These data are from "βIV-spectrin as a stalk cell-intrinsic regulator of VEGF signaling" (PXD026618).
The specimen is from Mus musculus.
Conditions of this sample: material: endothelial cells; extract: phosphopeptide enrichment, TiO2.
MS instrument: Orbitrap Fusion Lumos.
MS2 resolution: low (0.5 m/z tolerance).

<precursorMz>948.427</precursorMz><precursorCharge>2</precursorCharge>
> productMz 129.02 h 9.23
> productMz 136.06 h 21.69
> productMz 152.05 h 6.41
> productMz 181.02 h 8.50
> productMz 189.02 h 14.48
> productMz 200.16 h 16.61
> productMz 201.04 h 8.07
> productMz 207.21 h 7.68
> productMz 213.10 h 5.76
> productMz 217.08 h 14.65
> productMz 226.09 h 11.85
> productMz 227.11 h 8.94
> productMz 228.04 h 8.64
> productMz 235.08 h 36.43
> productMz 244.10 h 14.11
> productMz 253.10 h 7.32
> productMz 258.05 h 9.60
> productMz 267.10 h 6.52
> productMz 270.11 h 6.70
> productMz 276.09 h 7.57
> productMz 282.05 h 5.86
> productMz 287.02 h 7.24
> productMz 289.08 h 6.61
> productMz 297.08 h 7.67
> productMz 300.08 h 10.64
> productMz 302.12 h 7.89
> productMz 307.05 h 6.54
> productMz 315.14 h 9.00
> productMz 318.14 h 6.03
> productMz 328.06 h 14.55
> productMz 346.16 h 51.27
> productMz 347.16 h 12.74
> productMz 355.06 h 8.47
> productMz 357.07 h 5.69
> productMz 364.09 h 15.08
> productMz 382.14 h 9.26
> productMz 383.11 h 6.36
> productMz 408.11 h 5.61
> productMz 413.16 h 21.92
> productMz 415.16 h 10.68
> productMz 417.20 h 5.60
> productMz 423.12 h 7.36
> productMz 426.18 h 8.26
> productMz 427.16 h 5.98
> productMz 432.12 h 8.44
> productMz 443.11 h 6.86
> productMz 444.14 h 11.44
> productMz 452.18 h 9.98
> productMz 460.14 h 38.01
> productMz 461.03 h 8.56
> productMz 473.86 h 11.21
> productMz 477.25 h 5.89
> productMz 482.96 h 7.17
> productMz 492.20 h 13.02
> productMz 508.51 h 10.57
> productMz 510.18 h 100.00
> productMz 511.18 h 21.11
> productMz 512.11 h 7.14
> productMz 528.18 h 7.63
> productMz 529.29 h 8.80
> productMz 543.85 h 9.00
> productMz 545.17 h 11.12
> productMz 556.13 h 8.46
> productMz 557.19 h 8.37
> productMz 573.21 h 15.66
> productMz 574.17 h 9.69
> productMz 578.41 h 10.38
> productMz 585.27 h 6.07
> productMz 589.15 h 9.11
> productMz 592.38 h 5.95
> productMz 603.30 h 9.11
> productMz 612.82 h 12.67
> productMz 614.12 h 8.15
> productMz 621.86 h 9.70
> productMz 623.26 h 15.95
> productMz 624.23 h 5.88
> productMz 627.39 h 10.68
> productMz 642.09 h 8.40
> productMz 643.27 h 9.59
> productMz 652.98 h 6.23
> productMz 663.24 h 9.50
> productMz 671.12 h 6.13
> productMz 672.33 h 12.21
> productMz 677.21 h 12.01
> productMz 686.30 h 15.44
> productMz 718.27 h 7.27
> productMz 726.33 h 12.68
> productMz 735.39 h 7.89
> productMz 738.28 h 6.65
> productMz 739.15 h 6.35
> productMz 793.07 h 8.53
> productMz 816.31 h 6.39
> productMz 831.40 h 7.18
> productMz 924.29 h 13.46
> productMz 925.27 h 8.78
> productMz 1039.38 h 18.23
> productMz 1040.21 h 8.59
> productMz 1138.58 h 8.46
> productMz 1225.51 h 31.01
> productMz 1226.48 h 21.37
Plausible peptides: {"S(+79.97)FENISVDSVDLPHEK": "70%", "SFENIS(+79.97)VDSVDLPHEK": "25%"}
Protein match: Rho GTPase-activating protein 29 (Arhgap29, Q8CGF1); Observed mass: 1894.839 Da
Ion assignments (top candidate): 129.02 y(1)-H2O+, 217.08 b(2)-H3PO4+, 258.05 y(2)-H2O+, 276.09 y(2)+, 287.02 a(2)+, 297.08 b(2)-H2O+, 346.16 b(3)-H3PO4+, 413.16 y(3)+, 444.14 b(3)+, 460.14 b(4)-H3PO4+, 461.03 b(4)-H3PO4+ isotope, 492.20 y(4)-H2O+, 510.18 y(4)+, 511.18 y(4)+ isotope, 573.21 b(5)-H3PO4+, 623.26 y(5)+, 624.23 y(5)+ isotope, 671.12 b(5)+, 738.28 y(6)+, 924.29 y(8)+, 925.27 y(8)+ isotope, 1039.38 y(9)+, 1040.21 y(9)+ isotope, 1138.58 y(10)+, 1225.51 y(11)+, 1226.48 y(11)+ isotope